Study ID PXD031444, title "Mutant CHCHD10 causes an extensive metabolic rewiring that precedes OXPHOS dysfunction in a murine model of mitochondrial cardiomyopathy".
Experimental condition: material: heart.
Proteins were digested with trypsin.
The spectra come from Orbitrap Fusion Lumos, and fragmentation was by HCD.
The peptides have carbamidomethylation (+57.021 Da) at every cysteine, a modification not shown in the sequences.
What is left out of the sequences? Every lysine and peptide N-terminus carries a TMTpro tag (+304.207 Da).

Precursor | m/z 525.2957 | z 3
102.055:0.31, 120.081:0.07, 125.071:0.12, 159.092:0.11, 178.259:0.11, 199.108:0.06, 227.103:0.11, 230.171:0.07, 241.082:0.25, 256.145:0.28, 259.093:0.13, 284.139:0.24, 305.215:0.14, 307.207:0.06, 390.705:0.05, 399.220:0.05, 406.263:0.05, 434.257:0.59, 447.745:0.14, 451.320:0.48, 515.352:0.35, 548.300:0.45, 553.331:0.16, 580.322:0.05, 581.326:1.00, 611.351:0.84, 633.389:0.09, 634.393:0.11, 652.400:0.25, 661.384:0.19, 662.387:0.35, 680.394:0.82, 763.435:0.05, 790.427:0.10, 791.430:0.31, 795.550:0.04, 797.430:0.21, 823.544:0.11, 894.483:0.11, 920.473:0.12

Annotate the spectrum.
- y(1), 451.320
- y(2), 611.351
- y(3), 797.430
- y(3)++, 399.220
- y(4), 894.483
- y(4)++, 447.745
- b(1), 434.257
- b(2), 581.326
- b(3), 680.394
- y(3)-NH3++, 390.705
- b(3)-H2O, 662.387
- a(1), 406.263
- a(2), 553.331
- a(3), 652.400
- PW-CO internal, 256.145
- PW internal, 284.139
- immonium E, 102.055
- immonium F, 120.081
- immonium W, 159.092
- whole tag, 305.215

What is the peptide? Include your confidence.
EFVPWCK (near certain, 99%)

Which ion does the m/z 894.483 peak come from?
m/z 894.483 is identified as y(4), representing the last 4 residues (PWCK), charge 1+.

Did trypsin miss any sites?
The peptide contains none.